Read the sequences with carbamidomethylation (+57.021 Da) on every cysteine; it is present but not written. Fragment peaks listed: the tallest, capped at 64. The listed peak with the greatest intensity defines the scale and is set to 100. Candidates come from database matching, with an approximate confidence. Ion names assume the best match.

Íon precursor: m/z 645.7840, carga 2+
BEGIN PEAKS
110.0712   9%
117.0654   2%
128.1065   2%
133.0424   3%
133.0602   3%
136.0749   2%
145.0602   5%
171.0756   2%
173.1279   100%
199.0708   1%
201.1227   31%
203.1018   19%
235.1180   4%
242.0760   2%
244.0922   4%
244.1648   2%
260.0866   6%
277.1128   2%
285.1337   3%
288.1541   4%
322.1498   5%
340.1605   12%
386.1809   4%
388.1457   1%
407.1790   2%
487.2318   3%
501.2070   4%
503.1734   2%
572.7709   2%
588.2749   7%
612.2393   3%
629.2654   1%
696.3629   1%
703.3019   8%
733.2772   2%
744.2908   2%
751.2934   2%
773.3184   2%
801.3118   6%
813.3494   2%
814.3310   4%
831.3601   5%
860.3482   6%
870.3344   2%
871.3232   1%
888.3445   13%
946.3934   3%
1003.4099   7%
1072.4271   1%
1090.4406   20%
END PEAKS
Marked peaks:
203.10 y2+ +PS
340.16 y3+ +H
487.23 y4+ +F
588.27 y5+ +T
831.36 y7+ +QD
946.39 y8+ +D
1003.41 y9+ +G
1090.44 y10+ +S
201.12 b2+ +SL
288.15 b3+ +S
322.15 y3-H2O+
813.35 y7-H2O+
814.33 y7-NH3+
407.18 y7-H2O++
1072.43 y10-H2O+
173.13 a2+
117.07 int. SG-CO
145.06 int. SG
235.12 int. HP
242.08 int. SGD-H2O
244.09 int. DQ
260.09 int. SGD
285.13 int. FH
386.18 int. TFH
388.15 int. SGDQ
501.21 int. DTFH
110.07 imm H
Ranking:
- SLSGDQDTFHPS | 0.99
Molecular formula: C54H79N15O22
Calculated mass: 1289.5524 Da
Precursor mass error: +0.8 ppm
Matched intensity: 80%
Organism: Homo sapiens

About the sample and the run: The sample was sourced from Homo sapiens. Recorded for this sample: material: urine; clinical group: healthy; extract: protein fraction (ultrafiltration retentate, digested); fraction: fraction 3-5; method: LC-MS/MS, Q Exactive. The spectra were recorded with HCD fragmentation.